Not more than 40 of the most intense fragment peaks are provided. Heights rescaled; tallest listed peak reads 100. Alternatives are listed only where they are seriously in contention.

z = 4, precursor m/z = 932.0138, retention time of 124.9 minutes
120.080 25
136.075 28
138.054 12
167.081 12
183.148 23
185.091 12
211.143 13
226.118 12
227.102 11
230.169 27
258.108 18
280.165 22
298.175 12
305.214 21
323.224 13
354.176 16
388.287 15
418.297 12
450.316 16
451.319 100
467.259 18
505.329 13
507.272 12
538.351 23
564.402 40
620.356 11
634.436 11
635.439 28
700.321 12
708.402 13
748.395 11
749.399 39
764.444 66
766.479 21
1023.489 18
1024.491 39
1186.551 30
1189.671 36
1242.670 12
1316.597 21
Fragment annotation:
451.319 → y(1)
538.351 → y(2)
764.444 → y(4)
1189.671 → y(8)
298.175 → b(3)
280.165 → b(3)-18
354.176 → int(PQQ)
467.259 → int(LPQQ)
708.402 → int(PQQLIQ)
136.075 → imm. Y
305.214 → whole tag
Match: SLPSLPQQLIQPLTTYVSGGVQEVPLSQPESK(tmtpro)
Certainty: 0.60
Precursor neutral mass: 3724.026 Da

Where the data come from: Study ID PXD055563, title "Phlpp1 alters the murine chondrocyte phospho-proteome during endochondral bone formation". The sample under study is from Mus musculus. Sample details: material: chondrocytes; extract: total protein (unenriched); fraction: 11. Protease: trypsin. Which instrument? Orbitrap Fusion Lumos.